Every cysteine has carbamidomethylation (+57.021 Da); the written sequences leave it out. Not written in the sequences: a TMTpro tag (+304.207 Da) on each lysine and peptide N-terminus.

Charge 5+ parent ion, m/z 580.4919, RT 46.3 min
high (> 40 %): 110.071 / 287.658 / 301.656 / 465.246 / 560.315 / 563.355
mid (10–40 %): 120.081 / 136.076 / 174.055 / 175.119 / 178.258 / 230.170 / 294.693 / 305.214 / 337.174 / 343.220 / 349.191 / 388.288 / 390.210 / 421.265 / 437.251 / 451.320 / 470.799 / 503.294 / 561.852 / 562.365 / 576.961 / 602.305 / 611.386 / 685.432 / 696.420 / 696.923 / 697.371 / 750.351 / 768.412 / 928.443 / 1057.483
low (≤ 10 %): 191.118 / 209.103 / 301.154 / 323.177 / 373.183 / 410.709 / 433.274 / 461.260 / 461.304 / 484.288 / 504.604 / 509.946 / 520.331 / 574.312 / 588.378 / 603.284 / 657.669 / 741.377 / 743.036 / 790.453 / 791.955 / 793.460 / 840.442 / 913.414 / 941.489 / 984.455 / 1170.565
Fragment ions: imm. H (110.071), imm. F (120.081), y1 (175.119), int HA (209.103), b2²⁺ (301.656), intact tag (305.214), b3²⁺ (337.174), y7²⁺ (349.191), y4-NH3 (373.183), y4 (390.210), b4²⁺ (410.709), a1 (437.251), b6³⁺ (461.260), b1 (465.246), y5 (503.294), y6 (560.315), a2 (574.312), b8³⁺ (576.961), b2 (602.305), b10³⁺ (657.669), y7 (697.371), y8 (768.412), y9 (928.443), y10 (1057.483), y11 (1170.565)
Peptide call: CHAFEKEW(diox)IECAHGIGGTR [0.85]
Molecular formula: C113[13C]14H194N32[15N]4O37S2
Theoretical neutral mass: 2897.4198 Da
Intensity explained: 50%
Protein: NADH dehydrogenase [ubiquinone] iron-sulfur protein 5 (Ndufs5, Q99LY9)
Position in protein: 33-51
Protein's organism: Mus musculus
Precursor neutral mass: 2897.423 Da

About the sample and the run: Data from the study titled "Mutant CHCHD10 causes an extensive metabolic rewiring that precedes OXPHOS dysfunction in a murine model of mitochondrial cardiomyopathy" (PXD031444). Species: Mus musculus. Sample conditions: material: heart. Cleaved with trypsin. Fragmentation: HCD; instrument: Orbitrap Fusion Lumos.